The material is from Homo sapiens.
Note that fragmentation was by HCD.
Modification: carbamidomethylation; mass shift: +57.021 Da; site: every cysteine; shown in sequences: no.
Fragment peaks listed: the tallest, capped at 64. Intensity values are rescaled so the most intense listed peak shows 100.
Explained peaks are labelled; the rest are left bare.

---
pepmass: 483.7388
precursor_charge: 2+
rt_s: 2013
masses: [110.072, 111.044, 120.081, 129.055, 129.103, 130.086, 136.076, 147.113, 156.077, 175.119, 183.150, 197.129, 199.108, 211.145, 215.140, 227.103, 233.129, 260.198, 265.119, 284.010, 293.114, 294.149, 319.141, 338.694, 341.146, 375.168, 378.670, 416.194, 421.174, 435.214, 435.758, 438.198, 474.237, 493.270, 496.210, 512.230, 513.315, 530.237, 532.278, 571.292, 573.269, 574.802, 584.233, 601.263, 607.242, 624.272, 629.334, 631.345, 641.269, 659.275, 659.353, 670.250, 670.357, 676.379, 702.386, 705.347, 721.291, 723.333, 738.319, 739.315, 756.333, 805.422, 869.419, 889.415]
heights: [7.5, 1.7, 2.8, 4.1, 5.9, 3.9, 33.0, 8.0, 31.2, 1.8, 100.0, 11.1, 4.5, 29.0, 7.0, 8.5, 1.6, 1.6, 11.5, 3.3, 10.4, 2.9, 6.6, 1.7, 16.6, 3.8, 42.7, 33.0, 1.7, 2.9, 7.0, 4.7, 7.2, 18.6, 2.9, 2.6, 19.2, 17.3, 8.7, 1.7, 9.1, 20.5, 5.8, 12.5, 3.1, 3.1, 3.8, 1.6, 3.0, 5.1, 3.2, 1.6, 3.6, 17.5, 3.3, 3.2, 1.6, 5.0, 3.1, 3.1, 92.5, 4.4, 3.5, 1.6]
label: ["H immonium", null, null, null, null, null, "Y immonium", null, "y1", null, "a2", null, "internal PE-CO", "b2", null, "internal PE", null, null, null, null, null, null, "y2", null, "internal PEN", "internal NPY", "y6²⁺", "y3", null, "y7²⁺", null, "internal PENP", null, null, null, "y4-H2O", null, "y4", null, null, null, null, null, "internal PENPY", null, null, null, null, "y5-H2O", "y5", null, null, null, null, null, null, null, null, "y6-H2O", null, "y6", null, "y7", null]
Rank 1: PLPENPYH
Match probability: 0.99
Not ruled out: none
Modifications: none
Explained intensity: 66%
Observed mass: 965.463 Da
Stretches of unproven order: none